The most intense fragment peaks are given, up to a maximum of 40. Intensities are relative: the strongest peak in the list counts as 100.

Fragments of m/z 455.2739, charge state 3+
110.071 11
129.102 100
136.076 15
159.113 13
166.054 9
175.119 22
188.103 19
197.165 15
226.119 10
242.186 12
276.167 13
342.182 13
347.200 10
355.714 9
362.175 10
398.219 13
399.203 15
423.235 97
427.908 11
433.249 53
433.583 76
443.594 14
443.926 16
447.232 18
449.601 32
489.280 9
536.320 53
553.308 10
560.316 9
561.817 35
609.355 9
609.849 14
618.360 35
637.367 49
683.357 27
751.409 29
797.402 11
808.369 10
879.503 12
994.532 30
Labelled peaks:
  175.119 y1
  242.186 b2
  276.167 y2
  355.714 b6-NH3++
  423.235 y3
  449.601 prec-NH3+++
  536.320 y4
  553.308 y9-NH3++
  561.817 y9++
  609.355 y10-H2O++
  609.849 y10-NH3++
  618.360 y10++
  637.367 y5
  751.409 y6
  879.503 y7
  994.532 y8
Sequence: KLKDKNTLFTR 0.99
Modifications: none
Chemical formula: C61H106N18O17
Bonds covered: 10 of 10
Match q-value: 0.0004
Source protein: Structural maintenance of chromosomes flexible hinge domain-containing protein 1 (SMCHD1, A6NHR9)
Location: 534-544

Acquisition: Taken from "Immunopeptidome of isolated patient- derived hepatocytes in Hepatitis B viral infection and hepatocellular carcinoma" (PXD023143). The sample is from Homo sapiens. Sample details: extract: HLA-I bound peptides (immunoprecipitation). The peptides were analyzed without enzymatic digestion. Spectra were recorded on Orbitrap Fusion Lumos using HCD fragmentation.